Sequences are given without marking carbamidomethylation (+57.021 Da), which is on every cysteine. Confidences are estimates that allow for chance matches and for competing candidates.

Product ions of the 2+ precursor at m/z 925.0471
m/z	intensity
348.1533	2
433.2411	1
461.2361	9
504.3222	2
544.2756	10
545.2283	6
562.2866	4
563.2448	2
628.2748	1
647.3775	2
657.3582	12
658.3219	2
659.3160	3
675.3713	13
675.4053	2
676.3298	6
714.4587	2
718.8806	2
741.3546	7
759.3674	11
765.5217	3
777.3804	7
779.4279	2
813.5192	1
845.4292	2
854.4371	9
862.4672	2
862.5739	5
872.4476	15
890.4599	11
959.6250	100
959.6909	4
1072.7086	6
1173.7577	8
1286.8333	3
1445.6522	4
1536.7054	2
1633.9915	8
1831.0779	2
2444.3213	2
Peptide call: SQPSYITIPPPPVILVK
Probability: 0.90
Not ruled out: none in contention
Mods: none
Formula: C89H145N19O23
Theoretical neutral mass: 1848.0761 Da
Precursor mass error: +1.9 ppm
Cleavages seen: 7 of 16
Observed mass: 1848.080 Da
Residues whose order the peaks leave open: S1-Q2, P3-Y5, P11-K17
Interpreted peaks: 765.5217 (y7), 862.5739 (y8), 959.6250 (y9), 1072.7086 (y10), 1173.7577 (y11), 1286.8333 (y12), 1633.9915 (y15), 563.2448 (b5), 676.3298 (b6), 777.3804 (b7), 890.4599 (b8), 545.2283 (b5-H2O), 658.3219 (b6-H2O), 759.3674 (b7-H2O), 872.4476 (b8-H2O), 862.4672 (a8), 348.1533 (internal PSY), 461.2361 (internal PSYI), 562.2866 (internal PSYIT), 675.3713 (internal PSYITI)

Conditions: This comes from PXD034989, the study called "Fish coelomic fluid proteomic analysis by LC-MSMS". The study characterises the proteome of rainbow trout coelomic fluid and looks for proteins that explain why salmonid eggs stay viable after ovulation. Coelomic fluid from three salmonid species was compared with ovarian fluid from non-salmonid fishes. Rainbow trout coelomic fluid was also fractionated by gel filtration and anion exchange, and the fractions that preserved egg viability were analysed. Digested with trypsin. Analysis was carried out on timsTOF Pro.